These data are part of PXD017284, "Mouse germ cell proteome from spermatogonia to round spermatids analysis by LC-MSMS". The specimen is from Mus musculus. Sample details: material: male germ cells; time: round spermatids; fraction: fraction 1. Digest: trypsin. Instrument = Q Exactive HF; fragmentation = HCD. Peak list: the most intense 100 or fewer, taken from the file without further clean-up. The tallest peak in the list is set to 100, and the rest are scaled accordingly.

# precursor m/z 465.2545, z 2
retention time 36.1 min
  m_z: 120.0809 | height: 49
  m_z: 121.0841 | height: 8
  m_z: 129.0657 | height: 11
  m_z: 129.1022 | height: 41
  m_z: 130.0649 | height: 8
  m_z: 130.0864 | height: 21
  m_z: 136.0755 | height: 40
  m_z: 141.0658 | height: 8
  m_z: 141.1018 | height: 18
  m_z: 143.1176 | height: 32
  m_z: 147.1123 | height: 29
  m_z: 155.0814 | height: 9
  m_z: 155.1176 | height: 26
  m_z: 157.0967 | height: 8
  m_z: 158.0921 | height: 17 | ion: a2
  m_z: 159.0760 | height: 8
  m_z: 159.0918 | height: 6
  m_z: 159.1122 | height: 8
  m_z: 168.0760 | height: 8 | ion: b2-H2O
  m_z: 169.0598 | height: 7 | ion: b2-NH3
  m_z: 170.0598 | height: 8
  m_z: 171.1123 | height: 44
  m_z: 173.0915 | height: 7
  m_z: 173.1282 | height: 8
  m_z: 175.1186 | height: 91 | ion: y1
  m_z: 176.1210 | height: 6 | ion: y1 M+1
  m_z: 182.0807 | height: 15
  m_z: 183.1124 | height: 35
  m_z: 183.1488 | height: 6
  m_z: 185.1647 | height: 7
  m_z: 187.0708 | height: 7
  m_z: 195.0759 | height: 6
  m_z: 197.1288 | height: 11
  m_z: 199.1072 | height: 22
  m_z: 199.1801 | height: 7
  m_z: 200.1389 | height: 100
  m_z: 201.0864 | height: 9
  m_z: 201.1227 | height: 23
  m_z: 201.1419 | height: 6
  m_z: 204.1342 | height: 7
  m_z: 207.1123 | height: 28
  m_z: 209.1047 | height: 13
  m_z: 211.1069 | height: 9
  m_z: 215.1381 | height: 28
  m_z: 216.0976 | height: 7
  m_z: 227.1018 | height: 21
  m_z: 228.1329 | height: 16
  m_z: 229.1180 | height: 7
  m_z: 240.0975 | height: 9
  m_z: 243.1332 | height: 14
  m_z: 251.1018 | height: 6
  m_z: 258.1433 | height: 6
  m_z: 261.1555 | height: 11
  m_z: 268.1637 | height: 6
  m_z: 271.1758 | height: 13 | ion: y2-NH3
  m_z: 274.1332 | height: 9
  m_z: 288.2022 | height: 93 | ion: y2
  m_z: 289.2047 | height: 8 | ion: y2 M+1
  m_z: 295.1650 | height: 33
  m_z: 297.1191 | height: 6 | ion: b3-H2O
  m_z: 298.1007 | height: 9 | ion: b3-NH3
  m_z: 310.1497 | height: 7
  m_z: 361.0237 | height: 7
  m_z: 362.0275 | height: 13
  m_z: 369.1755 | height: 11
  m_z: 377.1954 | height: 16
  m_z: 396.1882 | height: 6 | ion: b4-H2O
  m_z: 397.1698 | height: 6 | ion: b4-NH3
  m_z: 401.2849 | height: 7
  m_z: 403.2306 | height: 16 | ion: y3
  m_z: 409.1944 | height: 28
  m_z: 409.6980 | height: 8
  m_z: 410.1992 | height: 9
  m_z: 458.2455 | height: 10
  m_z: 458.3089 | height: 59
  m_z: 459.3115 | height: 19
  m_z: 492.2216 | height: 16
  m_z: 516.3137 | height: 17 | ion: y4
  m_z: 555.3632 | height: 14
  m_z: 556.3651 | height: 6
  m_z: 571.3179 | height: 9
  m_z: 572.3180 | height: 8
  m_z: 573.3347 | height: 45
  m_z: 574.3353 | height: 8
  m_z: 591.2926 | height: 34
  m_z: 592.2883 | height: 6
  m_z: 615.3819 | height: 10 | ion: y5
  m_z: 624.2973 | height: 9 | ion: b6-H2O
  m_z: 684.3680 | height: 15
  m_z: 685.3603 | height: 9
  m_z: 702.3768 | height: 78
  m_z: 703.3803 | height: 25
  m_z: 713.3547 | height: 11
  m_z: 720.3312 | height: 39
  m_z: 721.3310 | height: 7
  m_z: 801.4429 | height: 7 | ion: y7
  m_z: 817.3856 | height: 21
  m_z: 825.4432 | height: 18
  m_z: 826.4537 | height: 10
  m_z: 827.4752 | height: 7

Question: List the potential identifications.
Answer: QGEVIDIR (99%)

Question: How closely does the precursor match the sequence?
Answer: The computed m/z is 465.2562; the error is therefore -3.6 ppm.

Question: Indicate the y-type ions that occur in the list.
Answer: y1, y2, y3, y4, y5 and y7.